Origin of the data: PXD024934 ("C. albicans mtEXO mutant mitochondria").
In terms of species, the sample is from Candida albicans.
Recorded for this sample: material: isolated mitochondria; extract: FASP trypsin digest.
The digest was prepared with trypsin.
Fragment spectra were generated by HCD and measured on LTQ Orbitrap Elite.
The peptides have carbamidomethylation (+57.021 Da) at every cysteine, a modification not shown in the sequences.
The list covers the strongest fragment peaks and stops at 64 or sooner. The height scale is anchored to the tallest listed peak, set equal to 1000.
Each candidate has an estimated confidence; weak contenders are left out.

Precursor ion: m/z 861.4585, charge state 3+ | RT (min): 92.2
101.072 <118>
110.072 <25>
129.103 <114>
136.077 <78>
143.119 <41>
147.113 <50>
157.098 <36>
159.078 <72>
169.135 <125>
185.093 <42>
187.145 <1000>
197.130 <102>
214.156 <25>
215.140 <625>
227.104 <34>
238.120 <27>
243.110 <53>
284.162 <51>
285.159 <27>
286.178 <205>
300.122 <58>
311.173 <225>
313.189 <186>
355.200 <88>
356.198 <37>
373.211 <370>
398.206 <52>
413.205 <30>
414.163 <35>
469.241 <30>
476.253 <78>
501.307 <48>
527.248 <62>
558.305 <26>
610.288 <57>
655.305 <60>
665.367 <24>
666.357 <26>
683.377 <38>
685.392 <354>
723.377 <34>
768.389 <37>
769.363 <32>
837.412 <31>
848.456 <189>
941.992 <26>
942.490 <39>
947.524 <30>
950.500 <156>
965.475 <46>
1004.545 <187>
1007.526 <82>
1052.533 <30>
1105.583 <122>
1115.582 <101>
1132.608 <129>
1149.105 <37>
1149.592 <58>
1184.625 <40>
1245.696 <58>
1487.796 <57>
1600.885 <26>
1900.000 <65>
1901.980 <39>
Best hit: TLASPVNPSDINQIQGVYPSKPEK (99%)
Calculated monoisotopic mass: 2581.3388 Da
Error: +5.8 ppm
Explained intensity: 90%
Bonds covered: 16 of 23
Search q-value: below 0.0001
Protein match: enoyl-[acyl-carrier-protein] reductase (ETR1, A0A1D8PIW1)
Location: 40-63
Taxon: Candida albicans
Residues the ladder does not order: T1-L2, P5-V6, P8-D10, N12-Q13, P19-S20, P22-E23
Marked peaks: {"Q immonium": 101.072, "y1-H2O": 129.103, "Y immonium": 136.077, "y1": 147.113, "int. GV": 157.098, "int. AS": 159.078, "int. SP": 185.093, "a2": 187.145, "b2-H2O": 197.130, "b2": 215.140, "int. PE": 227.104, "int. NQ": 243.110, "int. SPV": 284.162, "int. QGV": 285.159, "b3": 286.178, "int. PSD": 300.122, "int. PVN": 311.173, "int. PSK": 313.189, "b4-H2O": 355.200, "int. INQ": 356.198, "b4": 373.211, "int. SPVN": 398.206, "int. PSDI": 413.205, "int. NPSD": 414.163, "int. YPSK": 476.253, "y4": 501.307, "int. PSDIN": 527.248, "int. PVNPSD": 610.288, "int. PSDINQ": 655.305, "b7-H2O": 665.367, "b7": 683.377, "y6": 685.392, "y7": 848.456, "y17-NH3(2+)": 941.992, "y17-NH3(2+) isotope": 942.490, "y8": 947.524, "y17(2+)": 950.500, "y9": 1004.545, "y18(2+)": 1007.526, "b21(2+)": 1105.583, "y10-NH3": 1115.582, "y10": 1132.608, "y21(2+)": 1149.105, "y22(2+)": 1184.625, "y11": 1245.696, "y13": 1487.796, "y14": 1600.885, "y17": 1900.000}